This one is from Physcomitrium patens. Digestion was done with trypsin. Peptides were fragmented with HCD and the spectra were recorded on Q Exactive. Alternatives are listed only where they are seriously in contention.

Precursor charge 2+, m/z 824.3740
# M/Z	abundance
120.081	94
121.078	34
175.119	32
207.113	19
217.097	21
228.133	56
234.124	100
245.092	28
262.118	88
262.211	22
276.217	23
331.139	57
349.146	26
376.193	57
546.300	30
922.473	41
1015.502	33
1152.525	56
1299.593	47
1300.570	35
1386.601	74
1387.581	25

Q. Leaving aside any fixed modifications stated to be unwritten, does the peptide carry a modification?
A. None.

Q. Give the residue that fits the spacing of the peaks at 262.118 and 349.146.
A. The difference is 87.028, which corresponds to serine (S), residue mass 87.032.

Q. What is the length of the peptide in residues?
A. 14 amino acid residues.

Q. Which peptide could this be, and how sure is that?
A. NFSFDDVNYGISNR (confidence 99%)

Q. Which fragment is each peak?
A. 175.119 = y(1), 376.193 = y(3), 546.300 = y(5), 922.473 = y(8), 1152.525 = y(10), 1299.593 = y(11), 262.118 = b(2), 349.146 = b(3), 245.092 = b(2)-NH3, 331.139 = b(3)-H2O, 234.124 = a(2), 120.081 = imm. F

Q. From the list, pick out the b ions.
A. b2 and b3.

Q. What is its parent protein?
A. NAD-dependent epimerase/dehydratase domain-containing protein (LOC112291441, A9SHF0), residues 158 to 171.

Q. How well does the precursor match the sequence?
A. Theoretical m/z 824.3735; mass error +0.6 ppm.

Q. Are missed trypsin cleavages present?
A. Zero.